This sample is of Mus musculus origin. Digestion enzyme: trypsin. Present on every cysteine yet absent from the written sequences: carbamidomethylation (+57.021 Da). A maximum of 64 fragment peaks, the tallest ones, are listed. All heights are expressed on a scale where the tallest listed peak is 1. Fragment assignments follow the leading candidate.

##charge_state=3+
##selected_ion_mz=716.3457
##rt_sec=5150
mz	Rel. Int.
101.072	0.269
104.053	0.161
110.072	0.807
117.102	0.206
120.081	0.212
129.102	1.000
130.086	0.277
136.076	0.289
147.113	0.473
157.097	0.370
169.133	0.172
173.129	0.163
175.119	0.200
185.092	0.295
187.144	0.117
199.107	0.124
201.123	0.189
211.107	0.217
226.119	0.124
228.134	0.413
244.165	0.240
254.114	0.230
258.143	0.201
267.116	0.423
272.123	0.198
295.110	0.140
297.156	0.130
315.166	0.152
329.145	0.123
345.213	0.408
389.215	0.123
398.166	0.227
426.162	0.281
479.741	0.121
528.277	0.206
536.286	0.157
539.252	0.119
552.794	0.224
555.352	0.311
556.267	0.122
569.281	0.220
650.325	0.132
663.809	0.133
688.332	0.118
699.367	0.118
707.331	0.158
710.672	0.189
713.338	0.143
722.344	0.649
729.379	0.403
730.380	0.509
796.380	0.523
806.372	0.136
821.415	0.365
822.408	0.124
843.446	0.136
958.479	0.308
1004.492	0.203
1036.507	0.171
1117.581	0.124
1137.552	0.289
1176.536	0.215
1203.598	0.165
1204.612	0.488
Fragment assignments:
147.113	y1 +K
389.215	y3 +NQ
536.286	y4 +F
722.344	y6 +GE
821.415	y7 +V
958.479	y8 +H
479.741	y8(2+)
1176.536	y10 +SM
796.380	y14(2+)
157.097	b1 +(+27.99)-K
272.123	b2 +D
329.145	b3 +G
556.267	b5 +NI
663.809	b12(2+)
713.338	b13(2+) +V
806.372	b15(2+) +GE
130.086	y1-NH3
258.143	y2-NH3
254.114	b2-H2O
426.162	b4-NH3
539.252	b5-NH3
129.102	a1
528.277	a5
710.672	parent-NH3(3+)
173.129	int. IS-CO
201.123	int. IS
228.134	int. NI
297.156	int. NIS-H2O
315.166	int. NIS
101.072	imm Q
104.053	imm M
110.072	imm H
120.081	imm F
Sequence: (+27.99)-KDGNISSIQSMHVGEFNQK (0.85) or anything else (0.15)
Formula: C90H143N27O32S; Monoisotopic mass: 2146.0113 Da; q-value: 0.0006; Protein: Solute carrier family 12 member 1 (Slc12a1, P55014); Taxon: Mus musculus; Neutral mass: 2146.015 Da